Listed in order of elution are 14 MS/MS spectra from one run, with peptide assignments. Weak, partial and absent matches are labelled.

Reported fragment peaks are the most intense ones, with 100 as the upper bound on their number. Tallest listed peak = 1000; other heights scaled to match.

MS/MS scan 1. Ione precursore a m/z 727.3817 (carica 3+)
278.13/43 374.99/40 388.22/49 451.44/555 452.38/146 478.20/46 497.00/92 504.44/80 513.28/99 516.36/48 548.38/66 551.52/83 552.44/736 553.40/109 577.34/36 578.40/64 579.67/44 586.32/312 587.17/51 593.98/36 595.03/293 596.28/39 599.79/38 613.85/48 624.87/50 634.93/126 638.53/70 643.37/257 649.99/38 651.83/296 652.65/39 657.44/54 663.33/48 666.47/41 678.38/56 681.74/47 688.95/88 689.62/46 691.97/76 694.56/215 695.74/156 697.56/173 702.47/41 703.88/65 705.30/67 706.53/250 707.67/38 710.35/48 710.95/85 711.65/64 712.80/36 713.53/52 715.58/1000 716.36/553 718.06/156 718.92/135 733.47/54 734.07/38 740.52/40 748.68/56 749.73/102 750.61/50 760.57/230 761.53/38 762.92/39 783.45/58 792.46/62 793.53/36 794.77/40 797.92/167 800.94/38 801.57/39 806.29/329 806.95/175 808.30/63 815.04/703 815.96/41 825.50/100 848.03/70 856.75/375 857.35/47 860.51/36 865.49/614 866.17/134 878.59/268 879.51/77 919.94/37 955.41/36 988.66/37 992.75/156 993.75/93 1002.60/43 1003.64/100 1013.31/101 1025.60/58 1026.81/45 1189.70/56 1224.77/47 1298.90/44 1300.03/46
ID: K(tmtpro)DYNEAYNYYTK(tmtpro)
Estimated probability: 0.80
Alternatives: (tmtpro)-KDYNEAYNYYTK(tmtpro) (0.15)
These differ only in where the modification sits.
Assigned peaks, assuming the first: y1+ (451.44), y1+ iso1 (452.38), y5++ (497.00), b6++ (513.28), b2+ (548.38), y2+ (552.44), y2+ iso1 (553.40), y6++ (578.40), b7++ (595.03), b8++ (651.83), b3-NH3+ (694.56), y3-H2O+ (697.56), b3+ (711.65), b3+ iso1 (712.80), y3+ (715.58), b9++ (733.47), b10++ (815.04), b4+ (825.50), b11-H2O++ (856.75), b11++ (865.49), y4+ (878.59), y4+ iso1 (879.51), y5+ (992.75), y5+ iso1 (993.75), b6+ (1025.60)

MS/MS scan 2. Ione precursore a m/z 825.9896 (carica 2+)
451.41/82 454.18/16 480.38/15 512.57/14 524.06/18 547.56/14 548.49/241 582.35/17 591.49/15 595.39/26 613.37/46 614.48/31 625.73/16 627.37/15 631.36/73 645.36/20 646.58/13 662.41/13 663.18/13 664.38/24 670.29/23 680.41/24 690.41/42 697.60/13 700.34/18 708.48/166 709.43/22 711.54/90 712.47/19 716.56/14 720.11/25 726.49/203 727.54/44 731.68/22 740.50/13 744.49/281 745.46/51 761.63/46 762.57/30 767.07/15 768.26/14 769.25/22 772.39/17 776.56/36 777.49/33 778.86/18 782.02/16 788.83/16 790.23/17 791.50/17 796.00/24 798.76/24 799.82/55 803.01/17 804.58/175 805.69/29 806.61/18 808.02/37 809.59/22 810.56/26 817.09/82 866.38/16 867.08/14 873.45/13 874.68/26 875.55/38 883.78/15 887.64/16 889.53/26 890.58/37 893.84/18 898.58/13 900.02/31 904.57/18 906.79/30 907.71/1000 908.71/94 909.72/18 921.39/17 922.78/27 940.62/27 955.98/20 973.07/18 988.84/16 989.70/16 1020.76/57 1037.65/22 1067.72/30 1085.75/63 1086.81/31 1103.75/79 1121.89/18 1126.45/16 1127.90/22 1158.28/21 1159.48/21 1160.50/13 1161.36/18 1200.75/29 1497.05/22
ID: VIDTTTLPVYPK(tmtpro)
Estimated probability: 0.99
Alternatives: none found
Molecular formula: C71[13C]7H128N14[15N]2O22
Assigned peaks: y1+ (451.41), y2+ (548.49), b6-H2O+ (613.37), b6+ (631.36), y3+ (711.54), y3+ iso1 (712.47), y10++ (720.11), b7-H2O+ (726.49), b7-H2O+ iso1 (727.54), b7+ (744.49), b7+ iso1 (745.46), y11++ (776.56), y4+ (810.56), parent-H2O++ (817.09), y5-NH3+ (890.58), y5+ (907.71), y5+ iso1 (908.71), b9+ (940.62), y6+ (1020.76), b10-H2O+ (1085.75), b10-H2O+ iso1 (1086.81), b11+ (1200.75)

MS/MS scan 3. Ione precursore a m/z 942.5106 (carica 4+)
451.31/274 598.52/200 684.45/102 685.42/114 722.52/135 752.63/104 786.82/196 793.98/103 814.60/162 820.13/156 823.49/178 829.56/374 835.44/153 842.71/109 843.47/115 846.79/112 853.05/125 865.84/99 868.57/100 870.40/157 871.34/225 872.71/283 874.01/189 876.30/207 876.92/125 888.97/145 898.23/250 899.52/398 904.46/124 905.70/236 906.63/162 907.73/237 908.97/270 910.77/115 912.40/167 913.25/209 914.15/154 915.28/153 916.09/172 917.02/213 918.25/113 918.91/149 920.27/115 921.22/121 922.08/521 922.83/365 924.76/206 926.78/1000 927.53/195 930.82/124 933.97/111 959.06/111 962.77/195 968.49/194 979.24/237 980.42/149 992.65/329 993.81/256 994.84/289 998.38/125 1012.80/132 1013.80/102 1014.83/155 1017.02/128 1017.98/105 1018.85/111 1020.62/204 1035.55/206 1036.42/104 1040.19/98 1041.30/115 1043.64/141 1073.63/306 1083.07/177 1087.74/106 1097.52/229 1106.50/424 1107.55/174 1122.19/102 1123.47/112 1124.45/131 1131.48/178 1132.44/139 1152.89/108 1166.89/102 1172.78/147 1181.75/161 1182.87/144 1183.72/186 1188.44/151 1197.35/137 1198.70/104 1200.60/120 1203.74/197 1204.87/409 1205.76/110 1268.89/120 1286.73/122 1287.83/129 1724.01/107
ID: (tmtpro)-DGQM(ox)LPGEDEPLHALVTANTMENVK(tmtpro)K(tmtpro) as its M+1 isotope
Estimated probability: 0.75
Alternatives: (tmtpro)-DGQM(ox)LPGEDEPLHALVTANTMEN(deam)VK(tmtpro)K(tmtpro) (0.10)
Assigned peaks, assuming the first: y1+ (451.31), b13++ (870.40), y10++ (872.71), y11++ (922.08), b15++ (962.77), y14-H2O++ (1073.63), b8-NH3+ (1131.48), b8-NH3+ iso1 (1132.44)

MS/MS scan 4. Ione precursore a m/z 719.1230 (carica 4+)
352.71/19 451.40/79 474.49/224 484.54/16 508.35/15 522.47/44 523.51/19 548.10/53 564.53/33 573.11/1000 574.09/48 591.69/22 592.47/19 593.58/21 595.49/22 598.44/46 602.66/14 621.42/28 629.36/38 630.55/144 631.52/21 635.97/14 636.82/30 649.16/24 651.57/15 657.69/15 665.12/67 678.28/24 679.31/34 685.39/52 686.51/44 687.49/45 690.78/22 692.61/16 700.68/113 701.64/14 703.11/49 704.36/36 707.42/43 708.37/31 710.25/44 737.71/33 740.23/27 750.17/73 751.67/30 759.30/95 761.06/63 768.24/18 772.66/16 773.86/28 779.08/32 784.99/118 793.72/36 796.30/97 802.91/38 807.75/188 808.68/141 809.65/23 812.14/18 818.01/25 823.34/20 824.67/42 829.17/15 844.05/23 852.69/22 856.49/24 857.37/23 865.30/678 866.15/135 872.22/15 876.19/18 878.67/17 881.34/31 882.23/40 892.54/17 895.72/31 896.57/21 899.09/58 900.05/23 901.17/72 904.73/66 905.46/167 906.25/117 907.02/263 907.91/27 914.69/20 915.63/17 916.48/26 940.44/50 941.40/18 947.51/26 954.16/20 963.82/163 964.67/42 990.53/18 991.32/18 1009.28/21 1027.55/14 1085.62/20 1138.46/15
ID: (tmtpro)-RNEQDFYAAVDDFRNEFK(tmtpro) as its M+1 isotope
Estimated probability: 0.98
Alternatives: none found
Molecular formula: C116[13C]14H192N30[15N]4O39
Assigned peaks: y1+ (451.40), b5++ (474.49), y6++ (573.11), y2+ (598.44), y7++ (630.55), b9++ (700.68), b3+ (704.36), b16+++ (759.30), b11++ (807.75), b12++ (865.30), b5+ (947.51), y13++ (963.82)

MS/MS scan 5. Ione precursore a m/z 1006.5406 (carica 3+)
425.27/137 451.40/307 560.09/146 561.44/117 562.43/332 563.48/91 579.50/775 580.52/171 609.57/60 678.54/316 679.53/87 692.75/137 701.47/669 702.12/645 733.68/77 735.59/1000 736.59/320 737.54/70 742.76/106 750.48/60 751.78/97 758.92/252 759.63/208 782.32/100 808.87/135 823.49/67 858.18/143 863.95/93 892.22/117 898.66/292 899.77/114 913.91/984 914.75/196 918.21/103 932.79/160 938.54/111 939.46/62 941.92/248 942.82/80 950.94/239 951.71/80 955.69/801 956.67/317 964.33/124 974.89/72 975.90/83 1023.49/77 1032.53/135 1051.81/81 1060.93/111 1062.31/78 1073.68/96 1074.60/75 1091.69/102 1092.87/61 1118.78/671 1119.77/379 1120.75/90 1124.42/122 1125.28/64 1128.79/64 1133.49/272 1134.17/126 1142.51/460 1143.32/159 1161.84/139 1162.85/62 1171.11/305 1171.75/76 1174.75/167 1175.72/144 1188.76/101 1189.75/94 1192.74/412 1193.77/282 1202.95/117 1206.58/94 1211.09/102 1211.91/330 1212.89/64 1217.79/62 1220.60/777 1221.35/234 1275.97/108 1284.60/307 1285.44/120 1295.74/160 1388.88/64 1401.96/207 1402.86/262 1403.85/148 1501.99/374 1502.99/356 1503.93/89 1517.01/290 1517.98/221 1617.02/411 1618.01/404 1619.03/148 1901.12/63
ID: IDSIPHLNNSTPLVDPSVYGYGVQK(tmtpro)
Estimated probability: 0.99
Alternatives: none found
Molecular formula: C130[13C]7H214N32[15N]2O42
Assigned peaks: y1+ (451.40), y7++ (560.09), y2-H2O+ (561.44), y2+ (579.50), y2+ iso1 (580.52), y8++ (609.57), y3+ (678.54), y3+ iso1 (679.53), b13++ (702.12), y4+ (735.59), y4+ iso1 (736.59), b14-H2O++ (742.76), b14++ (751.78), y12++ or b15++ (808.87), y21+++ (863.95), b17-H2O++ (892.22), y5+ (898.66), y5+ iso1 (899.77), y14++ (913.91), b18++ (950.94), y6+ (955.69), y6+ iso1 (956.67), y15++ (964.33), b20-H2O++ (1051.81), b20++ (1060.93), b10-H2O+ (1073.68), b10+ (1091.69), b10+ iso1 (1092.87), y7+ (1118.78), y7+ iso1 (1119.77), b21++ (1142.51), b22-H2O++ (1161.84), b11-H2O+ (1174.75), b11+ (1192.74), b11+ iso1 (1193.77), y8+ (1217.79), b23++ (1220.60), b24++ (1284.60), y10+ (1401.96), b13+ (1402.86), b13+ iso1 (1403.85), b14+ (1501.99), b14+ iso1 (1502.99), y11+ (1517.01), y11+ iso1 (1517.98), b15+ (1617.02), b15+ iso1 (1618.01)

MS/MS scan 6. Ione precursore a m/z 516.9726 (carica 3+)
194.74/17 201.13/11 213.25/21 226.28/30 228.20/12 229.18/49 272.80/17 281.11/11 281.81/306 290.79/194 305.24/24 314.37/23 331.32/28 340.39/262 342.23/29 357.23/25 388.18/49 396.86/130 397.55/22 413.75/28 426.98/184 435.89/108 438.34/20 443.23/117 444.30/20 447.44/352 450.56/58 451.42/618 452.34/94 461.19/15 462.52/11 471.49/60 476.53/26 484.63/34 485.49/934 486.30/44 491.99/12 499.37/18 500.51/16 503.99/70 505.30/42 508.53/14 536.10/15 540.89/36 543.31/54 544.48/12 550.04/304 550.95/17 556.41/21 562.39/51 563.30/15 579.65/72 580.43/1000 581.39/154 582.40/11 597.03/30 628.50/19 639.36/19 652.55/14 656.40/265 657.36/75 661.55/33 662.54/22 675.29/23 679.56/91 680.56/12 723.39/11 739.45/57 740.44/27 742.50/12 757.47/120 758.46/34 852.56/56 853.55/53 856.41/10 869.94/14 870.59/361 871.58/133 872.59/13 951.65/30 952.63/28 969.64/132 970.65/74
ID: INEWLTLVEK(tmtpro)
Estimated probability: 0.99
Alternatives: none found
Molecular formula: C66[13C]7H118N14[15N]2O20
Assigned peaks: y1++ (226.28), y2++ (290.79), y3++ or b3-NH3+ (340.39), b3+ (357.23), y4++ (396.86), b7-H2O++ (426.98), b7++ (435.89), y5++ (447.44), y1+ (451.42), y1+ iso1 (452.34), b8++ (485.49), y6++ (503.99), b9-H2O++ (540.89), b4+ (543.31), b4+ iso1 (544.48), b9++ (550.04), y2+ (580.43), y2+ iso1 (581.39), y7++ (597.03), b5+ (656.40), b5+ iso1 (657.36), y3+ (679.56), y3+ iso1 (680.56), b6-H2O+ (739.45), b6+ (757.47), b6+ iso1 (758.46), b7-H2O+ (852.56), b7+ (870.59), b7+ iso1 (871.58), b8-H2O+ (951.65), b8+ (969.64), b8+ iso1 (970.65)

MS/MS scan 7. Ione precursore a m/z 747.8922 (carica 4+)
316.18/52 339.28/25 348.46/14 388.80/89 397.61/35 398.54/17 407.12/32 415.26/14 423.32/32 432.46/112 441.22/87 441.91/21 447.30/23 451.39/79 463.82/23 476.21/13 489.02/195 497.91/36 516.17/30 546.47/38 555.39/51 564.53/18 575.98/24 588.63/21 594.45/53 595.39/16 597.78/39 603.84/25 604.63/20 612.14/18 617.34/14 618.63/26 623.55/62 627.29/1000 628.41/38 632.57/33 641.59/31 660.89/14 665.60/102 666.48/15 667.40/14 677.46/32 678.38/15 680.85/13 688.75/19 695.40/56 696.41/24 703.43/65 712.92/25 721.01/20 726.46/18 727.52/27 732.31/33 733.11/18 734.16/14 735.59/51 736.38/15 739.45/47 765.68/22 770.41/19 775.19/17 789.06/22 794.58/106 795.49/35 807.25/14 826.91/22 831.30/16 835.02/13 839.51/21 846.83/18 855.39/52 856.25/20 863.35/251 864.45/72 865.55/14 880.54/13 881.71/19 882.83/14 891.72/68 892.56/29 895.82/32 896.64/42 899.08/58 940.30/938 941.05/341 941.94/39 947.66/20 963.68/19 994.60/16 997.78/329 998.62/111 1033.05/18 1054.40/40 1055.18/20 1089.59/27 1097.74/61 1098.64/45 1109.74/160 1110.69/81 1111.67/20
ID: (tmtpro)-AAFTVSLDPGPLEQFPHSM(ox)EPQLR as its M+1 isotope
Estimated probability: 0.80
Alternatives: none found
Assigned peaks: b2+ (447.30), b3+ (594.45), b3+ iso1 (595.39), y16+++ (627.29), y17+++ (665.60), b4-H2O+ (677.46), b4-H2O+ iso1 (678.38), b4+ (695.40), b4+ iso1 (696.41), b5+ (794.58), b5+ iso1 (795.49), y14++ (863.35), y15++ (891.72), y16++ (940.30), y17++ (997.78), y19++ (1097.74), b8+ (1109.74)

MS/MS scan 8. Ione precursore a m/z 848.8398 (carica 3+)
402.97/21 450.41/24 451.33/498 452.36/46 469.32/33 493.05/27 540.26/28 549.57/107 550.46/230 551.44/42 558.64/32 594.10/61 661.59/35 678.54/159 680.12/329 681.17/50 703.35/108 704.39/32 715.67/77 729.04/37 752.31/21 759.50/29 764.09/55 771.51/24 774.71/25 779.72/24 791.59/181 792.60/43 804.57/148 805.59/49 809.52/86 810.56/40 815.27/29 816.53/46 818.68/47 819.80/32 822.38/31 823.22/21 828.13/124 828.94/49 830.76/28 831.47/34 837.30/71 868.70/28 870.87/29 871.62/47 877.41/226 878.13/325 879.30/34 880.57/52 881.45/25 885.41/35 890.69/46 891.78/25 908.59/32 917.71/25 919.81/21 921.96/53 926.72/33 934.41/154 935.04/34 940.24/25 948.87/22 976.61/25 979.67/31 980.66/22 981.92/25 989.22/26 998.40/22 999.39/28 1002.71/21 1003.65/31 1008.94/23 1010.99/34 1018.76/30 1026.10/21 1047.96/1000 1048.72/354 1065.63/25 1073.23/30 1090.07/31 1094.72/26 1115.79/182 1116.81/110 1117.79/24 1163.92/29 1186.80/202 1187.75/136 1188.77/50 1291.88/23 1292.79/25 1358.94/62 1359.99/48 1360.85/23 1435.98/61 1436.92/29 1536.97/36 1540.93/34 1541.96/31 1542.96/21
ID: (tmtpro)-DGLITPTIAPN(deam)GAQVLQVK(tmtpro)
Estimated probability: 0.95
Alternatives: none found
Molecular formula: C102[13C]14H196N24[15N]4O34
Assigned peaks: y1+ (451.33), y1+ iso1 (452.36), y2+ (550.46), y2+ iso1 (551.44), y3+ (678.54), y10++ (680.12), y4+ (791.59), y4+ iso1 (792.60), b5+ (804.57), b5+ iso1 (805.59), b14++ (828.13), b15++ (877.41), y5+ (890.69), y5+ iso1 (891.78), b16++ (934.41), b7+ (1002.71), y6+ (1018.76), b18++ (1047.96), b8+ (1115.79), b8+ iso1 (1116.81), b9+ (1186.80), b9+ iso1 (1187.75), y10+ (1358.94), y10+ iso1 (1359.99)

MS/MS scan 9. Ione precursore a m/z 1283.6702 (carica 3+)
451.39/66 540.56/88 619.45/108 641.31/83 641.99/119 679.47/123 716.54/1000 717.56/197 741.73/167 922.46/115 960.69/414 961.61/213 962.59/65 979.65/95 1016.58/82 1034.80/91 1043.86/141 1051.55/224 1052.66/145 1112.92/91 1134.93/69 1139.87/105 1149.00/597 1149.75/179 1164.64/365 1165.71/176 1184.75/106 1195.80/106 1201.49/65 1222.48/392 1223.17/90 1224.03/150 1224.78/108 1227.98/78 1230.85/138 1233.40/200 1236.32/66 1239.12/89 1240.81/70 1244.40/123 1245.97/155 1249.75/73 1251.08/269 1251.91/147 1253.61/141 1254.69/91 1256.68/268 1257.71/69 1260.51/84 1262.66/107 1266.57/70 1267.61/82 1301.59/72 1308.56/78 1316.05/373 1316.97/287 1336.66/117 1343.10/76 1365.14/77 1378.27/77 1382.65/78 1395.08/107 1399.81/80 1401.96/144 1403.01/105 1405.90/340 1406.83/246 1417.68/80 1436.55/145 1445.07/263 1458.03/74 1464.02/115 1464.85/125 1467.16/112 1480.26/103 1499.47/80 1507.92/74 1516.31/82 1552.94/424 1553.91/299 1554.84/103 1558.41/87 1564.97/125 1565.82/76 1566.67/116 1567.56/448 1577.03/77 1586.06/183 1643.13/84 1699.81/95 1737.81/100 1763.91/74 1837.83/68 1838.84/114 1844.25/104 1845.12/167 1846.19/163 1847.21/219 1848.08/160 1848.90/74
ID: (tmtpro)-ASTDNEELLQFPLELC(cam)SDSLPSHPFPPAK(tmtpro) as its M+1 isotope
Estimated probability: 0.50
Alternatives: (tmtpro)-ASTDNEELLQ(deam)FPLELC(cam)SDSLPSHPFPPAK(tmtpro) (0.45)
A deamidated peptide is hard to tell from a heavier isotope of the unmodified one.
Assigned peaks, assuming the first: y1+ (451.39), y3+ (619.45), b4+ (679.47), y4+ (716.54), y4+ iso1 (717.56), y11++ (741.73), b6+ or y14++ (922.46), y6+ (960.69), y6+ iso1 (961.61), y16-H2O++ (1034.80), y16++ (1043.86), b7+ (1051.55), b7+ iso1 (1052.66), y18-H2O++ (1139.87), y18++ (1149.00), b8+ (1164.64), b8+ iso1 (1165.71), y8+ (1184.75), y19++ (1222.48), a9+ (1249.75), y21++ (1343.10), b10+ (1405.90), b10+ iso1 (1406.83), b23++ (1445.07), y23++ (1464.02), b11+ (1552.94), b11+ iso1 (1553.91), y26++ (1643.13)

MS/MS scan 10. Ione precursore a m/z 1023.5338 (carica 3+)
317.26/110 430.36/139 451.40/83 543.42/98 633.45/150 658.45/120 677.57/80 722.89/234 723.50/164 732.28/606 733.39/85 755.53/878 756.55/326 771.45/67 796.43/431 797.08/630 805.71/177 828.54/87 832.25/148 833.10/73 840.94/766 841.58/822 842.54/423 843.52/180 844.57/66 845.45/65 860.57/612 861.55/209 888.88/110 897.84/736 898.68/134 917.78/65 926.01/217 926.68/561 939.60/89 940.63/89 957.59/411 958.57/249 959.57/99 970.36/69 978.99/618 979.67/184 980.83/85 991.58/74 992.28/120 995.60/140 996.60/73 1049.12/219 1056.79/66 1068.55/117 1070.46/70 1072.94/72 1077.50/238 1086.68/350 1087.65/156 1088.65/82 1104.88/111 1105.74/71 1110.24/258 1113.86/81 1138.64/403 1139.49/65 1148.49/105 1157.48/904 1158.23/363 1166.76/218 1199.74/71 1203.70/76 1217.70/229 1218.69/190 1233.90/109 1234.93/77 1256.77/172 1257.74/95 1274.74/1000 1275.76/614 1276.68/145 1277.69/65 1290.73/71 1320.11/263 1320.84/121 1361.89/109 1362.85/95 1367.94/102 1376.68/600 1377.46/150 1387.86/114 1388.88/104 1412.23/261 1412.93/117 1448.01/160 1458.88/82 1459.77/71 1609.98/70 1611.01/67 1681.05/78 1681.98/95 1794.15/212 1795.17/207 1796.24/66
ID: (tmtpro)-EAQVQYPLQ(deam)TFAIGMEDSPDLLAAR
Estimated probability: 0.50
Alternatives: (tmtpro)-EAQVQ(deam)YPLQTFAIGMEDSPDLLAAR (0.20); (tmtpro)-EAQ(deam)VQYPLQTFAIGMEDSPDLLAAR (0.10)
These differ only in where the modification sits.
Assigned peaks, assuming the first: y3+ (317.26), y4+ (430.36), y5+ (543.42), b3+ (633.45), y6+ (658.45), y7+ (755.53), y7+ iso1 (756.55), b12++ (841.58), b5+ (860.57), b5+ iso1 (861.55), b13++ (897.84), b14-H2O++ (917.78), b14++ (926.68), y9-H2O+ (939.60), y9-NH3+ (940.63), y9+ (957.59), y9+ iso1 (958.57), b15++ (992.28), a6+ (995.60), b16++ (1056.79), y10-H2O+ (1068.55), y10+ (1086.68), y10+ iso1 (1087.65), b18++ (1157.48), y11-H2O+ (1199.74), y11+ (1217.70), b8+ (1233.90), b8+ iso1 (1234.93), y12+ (1274.74), y12+ iso1 (1275.76), b21++ (1320.11), b22-H2O++ (1367.94), b22++ (1376.68), y13+ (1387.86), y13+ iso1 (1388.88), b23++ (1412.23), b24++ (1448.01), y14+ (1458.88), y14+ iso1 (1459.77), b12+ (1681.98)

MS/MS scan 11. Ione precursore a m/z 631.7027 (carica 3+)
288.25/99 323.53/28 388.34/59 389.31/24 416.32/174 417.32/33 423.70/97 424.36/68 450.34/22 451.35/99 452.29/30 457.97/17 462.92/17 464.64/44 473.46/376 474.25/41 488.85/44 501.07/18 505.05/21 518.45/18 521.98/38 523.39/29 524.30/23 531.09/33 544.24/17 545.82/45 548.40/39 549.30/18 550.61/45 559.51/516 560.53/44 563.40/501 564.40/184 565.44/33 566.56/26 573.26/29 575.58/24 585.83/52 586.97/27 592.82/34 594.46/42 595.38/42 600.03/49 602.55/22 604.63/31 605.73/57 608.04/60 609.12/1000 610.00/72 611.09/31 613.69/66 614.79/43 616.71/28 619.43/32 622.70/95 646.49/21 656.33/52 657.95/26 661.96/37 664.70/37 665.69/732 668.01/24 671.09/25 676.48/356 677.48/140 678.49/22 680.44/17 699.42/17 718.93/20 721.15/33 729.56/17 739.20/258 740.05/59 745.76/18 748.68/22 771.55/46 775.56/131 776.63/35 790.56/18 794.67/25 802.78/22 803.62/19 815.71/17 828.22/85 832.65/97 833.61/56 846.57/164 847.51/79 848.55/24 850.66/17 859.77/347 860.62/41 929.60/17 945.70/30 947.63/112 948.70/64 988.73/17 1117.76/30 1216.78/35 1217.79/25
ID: (tmtpro)-LDLEAVDGVIFQLR as its M+1 isotope
Estimated probability: 0.99
Alternatives: none found
Molecular formula: C80[13C]7H143N19[15N]2O25
Assigned peaks: y2+ (288.25), y3+ (416.32), y3+ iso1 (417.32), b6++ (473.46), y10++ or b8++ (559.51), y4+ (563.40), y4+ iso1 (564.40), b9++ (609.12), b3+ (646.49), b10++ (665.69), y5+ (676.48), y5+ iso1 (677.48), b11++ (739.20), y6+ or b4+ (775.56), y7+ (832.65), y7+ iso1 (833.61), b5+ (846.57), b5+ iso1 (847.51), b13++ (859.77), b6+ (945.70), y8+ (947.63), y8+ iso1 (948.70), b9+ (1216.78), b9+ iso1 (1217.79)

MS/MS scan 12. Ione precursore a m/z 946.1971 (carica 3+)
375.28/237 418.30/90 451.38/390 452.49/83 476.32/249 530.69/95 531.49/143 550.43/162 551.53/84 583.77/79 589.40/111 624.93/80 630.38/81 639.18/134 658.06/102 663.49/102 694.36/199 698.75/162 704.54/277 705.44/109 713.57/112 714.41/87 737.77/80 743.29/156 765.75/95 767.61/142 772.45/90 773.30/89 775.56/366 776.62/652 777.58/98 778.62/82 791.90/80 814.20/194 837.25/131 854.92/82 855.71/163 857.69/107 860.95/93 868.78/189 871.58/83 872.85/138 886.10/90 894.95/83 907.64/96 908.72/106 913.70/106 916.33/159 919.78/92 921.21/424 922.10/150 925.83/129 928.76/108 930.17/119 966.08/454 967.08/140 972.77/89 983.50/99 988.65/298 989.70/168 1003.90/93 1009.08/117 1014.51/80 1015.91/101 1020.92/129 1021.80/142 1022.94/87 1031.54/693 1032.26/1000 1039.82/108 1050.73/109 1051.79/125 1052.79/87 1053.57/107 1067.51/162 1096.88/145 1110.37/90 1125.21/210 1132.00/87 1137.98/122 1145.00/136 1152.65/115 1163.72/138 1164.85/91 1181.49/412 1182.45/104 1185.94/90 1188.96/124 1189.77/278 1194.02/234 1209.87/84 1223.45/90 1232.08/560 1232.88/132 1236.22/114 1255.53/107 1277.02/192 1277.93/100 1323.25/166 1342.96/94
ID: (tmtpro)-IIYLN(deam)QLLQEDSLNVADLTSLR
Estimated probability: 0.50
Alternatives: (tmtpro)-IIYLNQ(deam)LLQEDSLNVADLTSLR (0.45)
These differ only in where the modification sits.
Assigned peaks, assuming the first: y3+ (375.28), b1+ (418.30), y4+ (476.32), b2+ (531.49), y5+ (589.40), y6+ (704.54), y6+ iso1 (705.44), y7+ (775.56), b12++ (868.78), y9+ (988.65), y9+ iso1 (989.70), y18++ (1015.91), b15++ (1031.54), b6+ (1050.73), b7+ (1163.72), b7+ iso1 (1164.85), b18++ (1181.49), b19++ (1232.08), b8+ (1277.02), b8+ iso1 (1277.93)

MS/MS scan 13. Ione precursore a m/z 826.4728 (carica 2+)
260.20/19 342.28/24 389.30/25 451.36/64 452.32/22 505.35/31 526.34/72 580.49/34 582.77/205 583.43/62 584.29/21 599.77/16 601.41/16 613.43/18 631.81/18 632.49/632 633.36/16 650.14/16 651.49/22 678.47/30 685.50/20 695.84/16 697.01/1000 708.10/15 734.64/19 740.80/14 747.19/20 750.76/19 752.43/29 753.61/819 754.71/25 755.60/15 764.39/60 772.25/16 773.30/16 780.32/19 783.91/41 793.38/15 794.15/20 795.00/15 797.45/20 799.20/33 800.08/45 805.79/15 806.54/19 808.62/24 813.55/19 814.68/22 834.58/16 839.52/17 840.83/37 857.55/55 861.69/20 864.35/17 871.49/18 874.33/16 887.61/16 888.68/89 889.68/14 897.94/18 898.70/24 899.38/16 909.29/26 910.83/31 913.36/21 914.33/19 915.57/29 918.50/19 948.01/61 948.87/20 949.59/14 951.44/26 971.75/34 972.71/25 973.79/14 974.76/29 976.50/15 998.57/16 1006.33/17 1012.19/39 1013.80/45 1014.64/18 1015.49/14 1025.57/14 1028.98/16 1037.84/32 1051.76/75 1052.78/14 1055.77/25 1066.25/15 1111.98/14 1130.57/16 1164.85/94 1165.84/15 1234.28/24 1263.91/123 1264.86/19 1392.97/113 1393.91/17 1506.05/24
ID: (tmtpro)-LMEPIYLVEIQ
Estimated probability: 0.90
Alternatives: none found
Molecular formula: C71[13C]7H127N13[15N]2O21S
Specificity: one end was not made by the enzyme
Assigned peaks: y3+ (389.30), y5-H2O+ (583.43), y5-H2O+ iso1 (584.29), b3+ (678.47), b5+ (888.68), b5+ iso1 (889.68), y8+ (974.76), b6+ (1051.76), b6+ iso1 (1052.78), b7+ (1164.85), b7+ iso1 (1165.84), b8+ (1263.91), b8+ iso1 (1264.86), b9+ (1392.97), b9+ iso1 (1393.91), b10+ (1506.05)

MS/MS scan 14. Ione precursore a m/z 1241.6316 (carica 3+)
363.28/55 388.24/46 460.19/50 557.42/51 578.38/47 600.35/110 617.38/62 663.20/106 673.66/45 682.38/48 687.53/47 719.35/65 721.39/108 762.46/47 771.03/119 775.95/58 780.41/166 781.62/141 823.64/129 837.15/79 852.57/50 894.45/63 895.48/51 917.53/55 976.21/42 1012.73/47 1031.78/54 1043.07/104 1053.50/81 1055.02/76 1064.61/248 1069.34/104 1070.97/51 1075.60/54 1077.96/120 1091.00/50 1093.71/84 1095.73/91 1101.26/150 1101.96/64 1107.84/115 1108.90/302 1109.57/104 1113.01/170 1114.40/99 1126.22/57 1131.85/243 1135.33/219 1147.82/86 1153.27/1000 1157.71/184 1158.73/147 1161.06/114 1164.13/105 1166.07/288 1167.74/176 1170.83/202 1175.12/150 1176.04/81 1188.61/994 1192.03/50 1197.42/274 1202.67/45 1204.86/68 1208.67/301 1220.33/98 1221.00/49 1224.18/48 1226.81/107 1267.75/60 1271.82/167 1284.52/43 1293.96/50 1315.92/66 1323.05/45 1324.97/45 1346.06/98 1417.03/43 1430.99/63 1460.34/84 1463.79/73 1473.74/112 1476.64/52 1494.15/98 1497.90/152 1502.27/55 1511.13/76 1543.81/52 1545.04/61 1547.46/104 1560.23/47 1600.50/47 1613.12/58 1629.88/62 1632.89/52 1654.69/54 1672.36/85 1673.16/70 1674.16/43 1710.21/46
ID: (tmtpro)-AGGLGINLTAADTVIIYDSDWNPQSDLQAQDR as its M+1 isotope
Estimated probability: 0.45
Alternatives: (tmtpro)-AGGLGIN(deam)LTAADTVIIYDSDWNPQSDLQAQDR (0.10)
A deamidated peptide is hard to tell from a heavier isotope of the unmodified one.
Assigned peaks, assuming the first: y5-NH3+ (600.35), y5+ (617.38), b9+ (1101.96), y10+ (1157.71), y10+ iso1 (1158.73), y11+ (1271.82)

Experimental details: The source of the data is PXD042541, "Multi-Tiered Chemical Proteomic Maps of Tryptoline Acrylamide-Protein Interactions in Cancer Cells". The sample analysed here came from Homo sapiens. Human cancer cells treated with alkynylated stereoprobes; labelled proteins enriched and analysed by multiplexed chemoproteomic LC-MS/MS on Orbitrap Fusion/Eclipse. Sample conditions: strain: Ramos; material: cells. Digestion of the proteins employed trypsin. For these spectra the fragmentation method was CID. Fragment tolerance: 0.5 m/z.